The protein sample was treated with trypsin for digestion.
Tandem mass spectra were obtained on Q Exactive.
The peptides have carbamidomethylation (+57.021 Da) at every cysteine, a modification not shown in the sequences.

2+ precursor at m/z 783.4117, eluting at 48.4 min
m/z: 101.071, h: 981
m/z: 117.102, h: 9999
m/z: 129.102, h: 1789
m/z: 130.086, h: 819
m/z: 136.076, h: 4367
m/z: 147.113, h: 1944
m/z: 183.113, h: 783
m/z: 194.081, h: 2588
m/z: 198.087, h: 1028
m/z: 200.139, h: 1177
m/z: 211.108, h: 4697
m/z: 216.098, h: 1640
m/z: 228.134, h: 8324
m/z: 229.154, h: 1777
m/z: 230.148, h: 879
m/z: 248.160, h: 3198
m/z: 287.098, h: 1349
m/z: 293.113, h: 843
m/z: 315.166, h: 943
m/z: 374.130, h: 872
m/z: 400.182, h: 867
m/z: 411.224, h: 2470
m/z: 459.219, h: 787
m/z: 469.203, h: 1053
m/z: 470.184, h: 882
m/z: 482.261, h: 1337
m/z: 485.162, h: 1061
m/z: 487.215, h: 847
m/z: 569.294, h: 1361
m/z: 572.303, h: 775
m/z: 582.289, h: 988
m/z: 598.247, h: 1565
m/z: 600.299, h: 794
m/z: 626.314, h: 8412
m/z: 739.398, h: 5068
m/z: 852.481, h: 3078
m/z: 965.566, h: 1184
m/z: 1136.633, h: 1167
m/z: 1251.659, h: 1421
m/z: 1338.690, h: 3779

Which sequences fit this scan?
VQSN[+0.9840]GNLLIGSAYTK (prob. 99%)

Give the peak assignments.
* 101.071 = imm. Q
* 129.102 = y1-H2O
* 130.086 = y1-NH3
* 136.076 = imm. Y
* 147.113 = y1
* 198.087 = int(QS-H2O)
* 200.139 = a2
* 211.108 = b2-NH3
* 216.098 = int(QS)
* 228.134 = b2
* 230.148 = y2-H2O
* 248.160 = y2
* 287.098 = int(N[+0.9840]GN)
* 315.166 = b3
* 374.130 = int(SN[+0.9840]GN)
* 400.182 = int(N[+0.9840]GNL)
* 411.224 = y3
* 459.219 = a5
* 469.203 = b5-H2O
* 470.184 = b5-NH3
* 482.261 = y4
* 487.215 = b5
* 569.294 = y5
* 626.314 = y6
* 739.398 = y7
* 852.481 = y8
* 965.566 = y9
* 1136.633 = y11
* 1251.659 = y12
* 1338.690 = y13

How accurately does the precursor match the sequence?
Error in ppm: -0.5 (calculated m/z 783.4121).

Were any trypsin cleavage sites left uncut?
Zero missed sites.